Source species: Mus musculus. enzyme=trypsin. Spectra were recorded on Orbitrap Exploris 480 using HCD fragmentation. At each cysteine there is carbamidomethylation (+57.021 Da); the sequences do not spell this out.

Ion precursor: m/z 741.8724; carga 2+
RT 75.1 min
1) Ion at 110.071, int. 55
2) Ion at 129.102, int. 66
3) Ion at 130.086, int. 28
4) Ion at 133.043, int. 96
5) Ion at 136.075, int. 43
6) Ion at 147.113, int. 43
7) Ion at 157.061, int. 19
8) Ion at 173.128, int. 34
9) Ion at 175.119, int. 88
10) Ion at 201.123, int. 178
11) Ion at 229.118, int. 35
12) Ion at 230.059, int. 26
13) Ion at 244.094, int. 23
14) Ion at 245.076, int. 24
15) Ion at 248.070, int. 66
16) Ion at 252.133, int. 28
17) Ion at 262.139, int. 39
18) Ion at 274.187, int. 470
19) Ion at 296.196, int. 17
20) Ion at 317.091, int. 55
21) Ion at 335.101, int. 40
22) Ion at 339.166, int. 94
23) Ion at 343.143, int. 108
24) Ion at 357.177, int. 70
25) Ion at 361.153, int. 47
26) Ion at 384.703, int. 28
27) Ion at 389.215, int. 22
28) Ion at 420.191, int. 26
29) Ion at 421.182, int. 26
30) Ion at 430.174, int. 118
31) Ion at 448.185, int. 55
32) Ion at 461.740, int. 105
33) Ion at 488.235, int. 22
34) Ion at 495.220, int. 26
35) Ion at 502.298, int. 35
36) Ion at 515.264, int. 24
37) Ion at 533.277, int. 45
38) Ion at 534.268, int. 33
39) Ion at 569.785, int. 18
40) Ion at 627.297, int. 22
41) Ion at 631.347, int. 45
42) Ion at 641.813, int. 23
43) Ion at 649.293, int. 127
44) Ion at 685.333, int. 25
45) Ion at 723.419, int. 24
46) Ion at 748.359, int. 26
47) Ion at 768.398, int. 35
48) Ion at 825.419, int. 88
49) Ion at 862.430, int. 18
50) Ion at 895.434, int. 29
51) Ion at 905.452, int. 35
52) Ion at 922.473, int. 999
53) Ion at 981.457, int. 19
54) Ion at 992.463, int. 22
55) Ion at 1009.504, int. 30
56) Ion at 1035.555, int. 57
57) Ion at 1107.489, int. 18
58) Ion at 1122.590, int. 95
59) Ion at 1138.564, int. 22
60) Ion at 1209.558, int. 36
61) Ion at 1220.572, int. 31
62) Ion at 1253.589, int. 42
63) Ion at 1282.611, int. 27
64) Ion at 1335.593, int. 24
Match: LSCSLPGHELDVR
Match probability: 99%
Modifications: only the fixed ones
Molecular formula: C62H103N19O21S
Calculated monoisotopic mass: 1481.7297 Da
Matched intensity: 77%
Bond coverage: 11 of 12
Organism: Mus musculus
Precursor neutral mass: 1481.730 Da
Order taken from the database: H8-E9
Identified fragments: 110.07 Imm-H | 133.04 Imm-C(cam) | 173.13 a2 | 175.12 y1 | 201.12 b2 | 229.12 int LD | 230.06 int SC-H2O | 248.07 int SC | 274.19 y2 | 317.09 int SCS-H2O | 335.10 int SCS | 343.14 b3-H2O | 361.15 b3 | 384.70 y6++ | 389.22 y3 | 420.19 a4 | 421.18 int PGHE | 430.17 b4-H2O | 448.19 b4 | 461.74 y8++ | 495.22 int HELD | 502.30 y4 | 534.27 int PGHEL | 641.81 y11++ | 649.29 int PGHELD | 685.33 y12++ | 768.40 y6 | 825.42 y7 | 905.45 y8-NH3 | 922.47 y8 | 1035.56 y9 | 1122.59 y10 | 1209.56 b11 | 1282.61 y11